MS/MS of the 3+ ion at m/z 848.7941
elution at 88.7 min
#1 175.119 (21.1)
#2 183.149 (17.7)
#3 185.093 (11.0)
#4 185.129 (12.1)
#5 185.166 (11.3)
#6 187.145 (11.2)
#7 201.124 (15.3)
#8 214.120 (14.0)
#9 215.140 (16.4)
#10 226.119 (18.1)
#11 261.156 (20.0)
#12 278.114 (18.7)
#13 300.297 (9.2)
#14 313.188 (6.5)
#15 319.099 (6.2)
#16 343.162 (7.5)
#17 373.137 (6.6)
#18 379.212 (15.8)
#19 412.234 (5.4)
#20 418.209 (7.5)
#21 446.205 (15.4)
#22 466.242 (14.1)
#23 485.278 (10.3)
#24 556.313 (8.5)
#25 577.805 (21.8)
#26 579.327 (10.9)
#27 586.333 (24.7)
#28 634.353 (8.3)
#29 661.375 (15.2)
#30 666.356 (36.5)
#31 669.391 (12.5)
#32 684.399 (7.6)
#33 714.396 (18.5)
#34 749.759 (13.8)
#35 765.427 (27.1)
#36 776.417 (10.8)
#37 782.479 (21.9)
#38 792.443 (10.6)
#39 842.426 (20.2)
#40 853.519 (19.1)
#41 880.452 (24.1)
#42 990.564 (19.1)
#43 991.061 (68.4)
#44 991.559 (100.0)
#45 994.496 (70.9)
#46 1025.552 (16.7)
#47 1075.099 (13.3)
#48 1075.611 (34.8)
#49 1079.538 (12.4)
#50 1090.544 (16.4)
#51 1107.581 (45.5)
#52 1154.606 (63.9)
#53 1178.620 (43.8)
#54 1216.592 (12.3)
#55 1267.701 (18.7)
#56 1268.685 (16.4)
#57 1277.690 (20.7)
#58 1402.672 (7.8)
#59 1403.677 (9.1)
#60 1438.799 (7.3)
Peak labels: y9 at 994.496, b12 at 1154.606, y10 at 1107.581, y11 at 1178.620, y6 at 666.356, y7 at 765.427, y8 at 880.452, b8 at 782.479, b12 2+ at 577.805, y1 at 175.119, y12 at 1277.690, b9 at 853.519, b13 at 1267.701, b11 at 1025.552, y10-NH3 at 1090.544, y3 at 379.212, int. SL at 201.124, y4 at 466.242, b3 at 214.120, b7 at 669.391, int. LA at 185.129, y5 at 579.327, b6 at 556.313, b13 2+ at 634.353, int. IND at 343.162, int. AGDE at 373.137, b4 at 313.188
Match: AAAVDKLLAGDEIVAINDVSLSGFR [very strong, 99%]
Elemental formula: C112H186N30O37; Monoisotopic mass: 2543.3595 Da; Matched intensity: 50%; Cleavages seen: 19 of 24; Taxon: Mus musculus; Observed mass: 2543.360 Da

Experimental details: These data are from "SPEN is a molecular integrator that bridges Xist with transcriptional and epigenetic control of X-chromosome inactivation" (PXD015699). The sample comes from Mus musculus. Experimental condition: material: nuclear extract; extract: GFP-trap immunoprecipitate. Digest: trypsin. The instrument was Q Exactive HF-X, and the fragmentation method was HCD.